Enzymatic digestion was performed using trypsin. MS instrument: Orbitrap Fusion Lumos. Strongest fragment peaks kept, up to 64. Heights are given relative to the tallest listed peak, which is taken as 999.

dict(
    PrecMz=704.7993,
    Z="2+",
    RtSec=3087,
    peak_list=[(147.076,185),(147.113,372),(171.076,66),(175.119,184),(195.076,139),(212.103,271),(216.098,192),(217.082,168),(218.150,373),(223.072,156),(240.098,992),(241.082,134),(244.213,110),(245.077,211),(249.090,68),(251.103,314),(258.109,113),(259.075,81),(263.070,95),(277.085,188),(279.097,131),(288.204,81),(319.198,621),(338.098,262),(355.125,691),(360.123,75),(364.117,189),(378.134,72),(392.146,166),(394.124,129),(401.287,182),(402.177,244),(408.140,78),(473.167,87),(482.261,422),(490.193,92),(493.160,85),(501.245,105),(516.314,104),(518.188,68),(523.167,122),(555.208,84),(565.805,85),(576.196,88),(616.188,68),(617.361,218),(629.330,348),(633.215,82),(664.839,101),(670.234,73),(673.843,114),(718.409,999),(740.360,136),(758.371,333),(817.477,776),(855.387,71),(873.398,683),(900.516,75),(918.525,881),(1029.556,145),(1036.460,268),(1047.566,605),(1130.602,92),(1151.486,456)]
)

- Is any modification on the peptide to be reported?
  Negative.

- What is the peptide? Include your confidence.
  EQDYDEFYTAK
Match confidence: 99%

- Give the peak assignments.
  147.113 (y1); 217.082 (internal DE-CO); 218.150 (y2); 240.098 (b2-H2O); 241.082 (b2-NH3); 245.077 (internal DE); 251.103 (internal DY-CO); 258.109 (b2); 279.097 (internal DY); 319.198 (y3); 355.125 (b3-H2O); 392.146 (internal DEF); 394.124 (internal DYD); 408.140 (internal YDE); 482.261 (y4); 518.188 (b4-H2O); 523.167 (internal DYDE); 555.208 (internal YDEF); 629.330 (y5); 633.215 (b5-H2O); 740.360 (y6-H2O); 758.371 (y6); 855.387 (y7-H2O); 873.398 (y7); 1036.460 (y8); 1151.486 (y9)

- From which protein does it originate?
  Myosin heavy chain (EHI_110180, C4LU72), residues 56 to 66.

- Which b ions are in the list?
  b2.

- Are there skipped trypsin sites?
  No, none.

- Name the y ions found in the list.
  y1, y2, y3, y4, y5, y6, y7, y8 and y9.